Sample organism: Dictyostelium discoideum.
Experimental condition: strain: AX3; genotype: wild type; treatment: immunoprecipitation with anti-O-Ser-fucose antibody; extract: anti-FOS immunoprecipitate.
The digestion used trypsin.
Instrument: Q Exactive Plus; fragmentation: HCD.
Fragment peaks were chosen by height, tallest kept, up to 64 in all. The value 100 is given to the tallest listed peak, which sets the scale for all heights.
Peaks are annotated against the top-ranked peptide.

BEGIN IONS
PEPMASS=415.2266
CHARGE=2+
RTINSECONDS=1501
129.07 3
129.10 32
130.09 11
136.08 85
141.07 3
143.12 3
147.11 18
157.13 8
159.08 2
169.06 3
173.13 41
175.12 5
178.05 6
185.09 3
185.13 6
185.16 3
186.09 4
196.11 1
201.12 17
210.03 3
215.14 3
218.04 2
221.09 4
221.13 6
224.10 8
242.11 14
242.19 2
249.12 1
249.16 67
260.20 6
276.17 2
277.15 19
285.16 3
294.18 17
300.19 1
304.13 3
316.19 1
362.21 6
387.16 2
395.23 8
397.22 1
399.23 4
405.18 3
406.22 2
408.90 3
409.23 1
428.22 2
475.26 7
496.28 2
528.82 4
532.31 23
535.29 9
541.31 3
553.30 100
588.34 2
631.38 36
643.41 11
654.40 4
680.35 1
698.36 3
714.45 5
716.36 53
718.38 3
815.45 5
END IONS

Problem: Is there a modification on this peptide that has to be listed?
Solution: No, none to report.

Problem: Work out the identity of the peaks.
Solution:
y1 +K 147.11
y2 +F 294.18
y3 +T 395.23
y4 +T 496.28
y5 +G 553.30
y6 +Y 716.36
b2 +LY 277.15
y1-H2O 129.10
y1-NH3 130.09
y2-H2O 276.17
y5-H2O 535.29
a2 249.16
p-H2O^2+ 406.22
internal GT-H2O 141.07
internal GT 159.08
internal YG 221.09
internal TF-CO 221.13
internal TF 249.12
immonium Y 136.08

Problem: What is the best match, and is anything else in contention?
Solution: LYGTTFK, confident, 99%

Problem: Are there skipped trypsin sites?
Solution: There are none.

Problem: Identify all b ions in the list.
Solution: b2.

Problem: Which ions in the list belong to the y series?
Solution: y1, y2, y3, y4, y5 and y6.